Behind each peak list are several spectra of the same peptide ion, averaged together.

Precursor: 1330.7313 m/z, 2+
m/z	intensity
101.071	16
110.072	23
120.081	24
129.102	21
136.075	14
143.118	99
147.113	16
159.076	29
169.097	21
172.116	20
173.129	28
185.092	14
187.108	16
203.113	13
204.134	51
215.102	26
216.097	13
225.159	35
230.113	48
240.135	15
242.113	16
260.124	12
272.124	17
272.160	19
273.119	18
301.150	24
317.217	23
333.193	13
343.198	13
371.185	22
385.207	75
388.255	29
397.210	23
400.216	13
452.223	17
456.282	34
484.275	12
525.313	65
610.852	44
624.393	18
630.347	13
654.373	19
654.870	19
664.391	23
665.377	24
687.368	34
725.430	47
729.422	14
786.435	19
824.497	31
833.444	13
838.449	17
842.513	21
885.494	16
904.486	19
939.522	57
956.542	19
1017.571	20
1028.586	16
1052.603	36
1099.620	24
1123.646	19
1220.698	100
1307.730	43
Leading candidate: VGM(+15.99)PLRVAVTGAGQSPALDVTVHAIGK
Certainty: very high, 98%
Close rivals: none close
PTMs: oxidation on M3; Explained intensity: 41%; Cleavages seen: 11 of 26; Organism: Escherichia coli
Fragment ions: {"y12": 1220.698, "y5": 525.313, "y2": 204.134, "internal-TGA": 230.113, "y7": 725.430, "y13": 1307.730, "y10": 1052.603, "y8": 824.497, "y4": 388.255, "y3": 317.217, "imm(H)": 110.072, "internal-PALD": 397.210, "a2": 129.102, "y11": 1123.646, "y13^2 13C": 654.870, "internal-AVT": 272.160, "y13^2": 654.373, "internal-GQS": 273.119, "imm(Q)": 101.071, "y1": 147.113, "y2-NH3": 187.108, "b3-CH4SO": 240.135}

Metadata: The sample under study is from Escherichia coli. Note that fragmentation was by HCD.